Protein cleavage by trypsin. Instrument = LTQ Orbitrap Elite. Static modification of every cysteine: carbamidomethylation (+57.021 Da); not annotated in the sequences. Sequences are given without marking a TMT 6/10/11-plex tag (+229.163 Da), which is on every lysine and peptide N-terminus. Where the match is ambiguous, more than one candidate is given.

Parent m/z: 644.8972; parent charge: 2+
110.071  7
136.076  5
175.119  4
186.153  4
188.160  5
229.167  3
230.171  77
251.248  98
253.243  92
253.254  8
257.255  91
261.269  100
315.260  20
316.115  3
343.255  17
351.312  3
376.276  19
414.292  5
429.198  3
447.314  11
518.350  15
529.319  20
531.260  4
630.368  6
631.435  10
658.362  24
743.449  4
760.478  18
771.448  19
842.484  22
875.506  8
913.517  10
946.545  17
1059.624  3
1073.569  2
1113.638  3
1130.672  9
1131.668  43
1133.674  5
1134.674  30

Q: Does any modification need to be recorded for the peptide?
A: No, nothing to report.

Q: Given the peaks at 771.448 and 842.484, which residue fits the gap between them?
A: gap=71.036; residue=alanine (A); residue mass=71.037

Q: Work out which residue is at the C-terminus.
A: Lysine (K).

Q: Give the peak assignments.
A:
376.276	y_1
447.314	y_2
518.350	y_3
631.435	y_4
760.478	y_5
875.506	y_6
946.545	y_7
343.255	b_1
414.292	b_2
529.319	b_3
658.362	b_4
771.448	b_5
842.484	b_6
913.517	b_7
743.449	y_5-NH3
315.260	a_1
630.368	a_4
316.115	internal ADE
429.198	internal ADEL
230.171	tag ion

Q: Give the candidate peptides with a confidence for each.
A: IADELAAK [99%]

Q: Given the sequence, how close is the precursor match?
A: The error is -0.4 ppm, given a calculated m/z of 644.8975.